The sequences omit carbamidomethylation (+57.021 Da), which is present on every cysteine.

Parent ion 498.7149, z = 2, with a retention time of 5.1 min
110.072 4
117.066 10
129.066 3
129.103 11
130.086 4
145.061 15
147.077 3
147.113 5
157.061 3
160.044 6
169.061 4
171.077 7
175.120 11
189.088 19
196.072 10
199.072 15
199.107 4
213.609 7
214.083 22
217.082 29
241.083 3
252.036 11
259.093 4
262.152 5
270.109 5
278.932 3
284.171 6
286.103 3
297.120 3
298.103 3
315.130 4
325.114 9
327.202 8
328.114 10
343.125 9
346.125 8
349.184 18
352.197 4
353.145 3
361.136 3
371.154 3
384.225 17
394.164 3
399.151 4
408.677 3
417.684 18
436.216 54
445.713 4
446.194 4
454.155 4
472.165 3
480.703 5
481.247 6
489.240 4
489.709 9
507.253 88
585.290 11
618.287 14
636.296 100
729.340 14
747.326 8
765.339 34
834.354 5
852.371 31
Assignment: GSSEEASSSR - very high
Monoisotopic mass: 995.4156 Da; Intensity explained: 72%; Bond coverage: 8 of 9; Protein: Major facilitator superfamily domain-containing protein 10 isoform X5 (mfsd10, A0AC58JJ03); Organism: Danio rerio
Peak labels:
a2	117.066
b2	145.061
y1	175.120
int(SE-CO)	189.088
int(SE-H2O)	199.072
b3-H2O	214.083
int(SE)	217.082
int(EE-H2O)	241.083
int(EE)	259.093
y2	262.152
int(SEE-H2O)	328.114
b4-H2O	343.125
int(SEE)	346.125
y3	349.184
b4	361.136
y8-H2O 2+	417.684
y4	436.216
b5-H2O	472.165
y5-H2O	489.240
precursor-H2O 2+	489.709
y5	507.253
y6-H2O	618.287
y6	636.296
y7-H2O	747.326
y7	765.339
y8-H2O	834.354
y8	852.371

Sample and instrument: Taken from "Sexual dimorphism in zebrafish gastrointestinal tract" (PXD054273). Organism of origin: Danio rerio. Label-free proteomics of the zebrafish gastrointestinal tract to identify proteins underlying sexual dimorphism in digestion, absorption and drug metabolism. Sample details: material: gastrointestinal tract. The peptides result from digestion with trypsin. The instrument in this experiment was Q Exactive HF; ions were fragmented by HCD.